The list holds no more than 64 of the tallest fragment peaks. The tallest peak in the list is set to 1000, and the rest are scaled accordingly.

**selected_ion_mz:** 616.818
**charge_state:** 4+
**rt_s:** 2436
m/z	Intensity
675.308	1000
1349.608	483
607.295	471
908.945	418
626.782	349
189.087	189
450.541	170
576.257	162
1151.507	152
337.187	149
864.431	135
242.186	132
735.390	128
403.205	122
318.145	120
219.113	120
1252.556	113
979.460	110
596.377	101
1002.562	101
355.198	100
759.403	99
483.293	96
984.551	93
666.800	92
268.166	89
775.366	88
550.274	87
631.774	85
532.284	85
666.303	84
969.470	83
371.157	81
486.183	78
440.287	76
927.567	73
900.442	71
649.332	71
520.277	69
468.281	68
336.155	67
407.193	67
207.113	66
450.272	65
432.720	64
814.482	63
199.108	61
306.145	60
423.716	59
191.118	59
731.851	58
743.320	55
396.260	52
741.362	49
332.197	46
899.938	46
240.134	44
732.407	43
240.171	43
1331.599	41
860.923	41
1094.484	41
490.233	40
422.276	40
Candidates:
1. TSFALKPGISLPTGDDEKGFGNGR, probability 0.99
Formula: C108H170N30O36 | Explained intensity: 81% | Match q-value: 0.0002 | From protein: Transporter (CT1745, Q8KBP0) | Position in protein: 125-148 | Order not fixed by the main ion series: T1-S2, P7-I9, G21-R24
Identified fragments: y13++ = 675.308; y13 = 1349.608; y6 = 607.295; y18++ = 908.945; y12++ = 626.782; b2 = 189.087; y13+++ = 450.541; y11++ = 576.257; y11 = 1151.507; y8 = 864.431; internal LK = 242.186; y7 = 735.390; y4 = 403.205; b3-H2O = 318.145; internal FA = 219.113; y12 = 1252.556; y9 = 979.460; b10 = 1002.562; internal PGIS = 355.198; b10-H2O = 984.551; y13-NH3++ = 666.800; internal PGI = 268.166; y15++ = 775.366; y5 = 550.274; y13-H2O++ = 666.303; internal PTGD = 371.157; internal PTGDD = 486.183; y18-H2O++ M+1 = 900.442; b5 = 520.277; internal PGISL = 468.281; b3 = 336.155; b4 = 407.193; y8++ = 432.720; internal PT = 199.108; internal SFA = 306.145; y8-H2O++ = 423.716; internal FA-CO = 191.118; y14++ = 731.851; internal LKPG = 396.260; internal FAL = 332.197; y18-H2O++ = 899.938; y13-H2O = 1331.599; y10 = 1094.484; y9++ = 490.233

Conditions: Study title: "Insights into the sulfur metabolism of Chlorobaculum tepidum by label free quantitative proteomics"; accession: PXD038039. Species sampled: Chlorobaculum tepidum TLS. Recorded for this sample: material: extracellular sulfur globules; time: 20 hours post incubation. Digestion enzyme: trypsin. Fragmentation used: HCD.